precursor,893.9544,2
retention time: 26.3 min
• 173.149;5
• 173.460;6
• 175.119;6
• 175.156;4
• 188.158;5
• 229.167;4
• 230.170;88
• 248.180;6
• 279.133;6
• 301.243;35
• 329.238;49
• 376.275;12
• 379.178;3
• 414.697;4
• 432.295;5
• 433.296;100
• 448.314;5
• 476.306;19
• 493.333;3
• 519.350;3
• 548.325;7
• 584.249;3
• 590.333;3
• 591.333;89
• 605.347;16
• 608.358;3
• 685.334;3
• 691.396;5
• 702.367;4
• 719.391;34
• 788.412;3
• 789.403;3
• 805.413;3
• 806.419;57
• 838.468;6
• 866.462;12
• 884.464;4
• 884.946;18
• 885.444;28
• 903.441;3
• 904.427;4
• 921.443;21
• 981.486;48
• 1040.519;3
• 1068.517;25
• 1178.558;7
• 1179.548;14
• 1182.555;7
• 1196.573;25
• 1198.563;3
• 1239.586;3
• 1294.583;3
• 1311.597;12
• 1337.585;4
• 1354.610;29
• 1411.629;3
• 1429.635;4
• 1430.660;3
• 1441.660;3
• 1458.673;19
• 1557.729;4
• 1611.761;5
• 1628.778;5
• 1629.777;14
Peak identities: 376.28 y_1, 433.30 y_2, 548.33 y_3, 605.35 y_4, 806.42 y_6, 921.44 y_7, 1196.57 y_9, 1311.60 y_10, 1458.67 y_11, 329.24 b_1, 476.31 b_2, 591.33 b_3, 719.39 b_4, 866.46 b_5, 981.49 b_6, 1068.52 b_7, 1182.56 b_8, 1239.59 b_9, 1354.61 b_10, 1411.63 b_11, 788.41 y_6-H2O, 903.44 y_7-H2O, 904.43 y_7-NH3, 1178.56 y_9-H2O, 1179.55 y_9-NH3, 1294.58 y_10-NH3, 702.37 b_4-NH3, 1337.59 b_10-NH3, 301.24 a_1, 448.31 a_2, 691.40 a_4, 838.47 a_5, 1040.52 a_7, 884.95 parent-H2O²⁺, 885.44 parent-NH3²⁺, 230.17 whole tag
Putative peptide: [TMT6plex]-VFDQFDSNGDGK[TMT6plex]
Certainty: 99%
Other contenders: none found
PTMs: a TMT 6/10/11-plex tag on the N-terminus and a TMT 6/10/11-plex tag on K12 | Chemical formula: C73[13C]8H121N17[15N]2O26 | Theoretical neutral mass: 1785.8939 Da | Mass error: +0.2 ppm | Intensity explained: 87% | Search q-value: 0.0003 | Residues the ladder does not order: none

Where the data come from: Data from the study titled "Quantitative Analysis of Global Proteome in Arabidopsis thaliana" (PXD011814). Material from Arabidopsis thaliana was analysed. Experimental condition: material: seedling. Peptides were produced with trypsin as the protease. The spectra come from Q Exactive, and fragmentation was by HCD.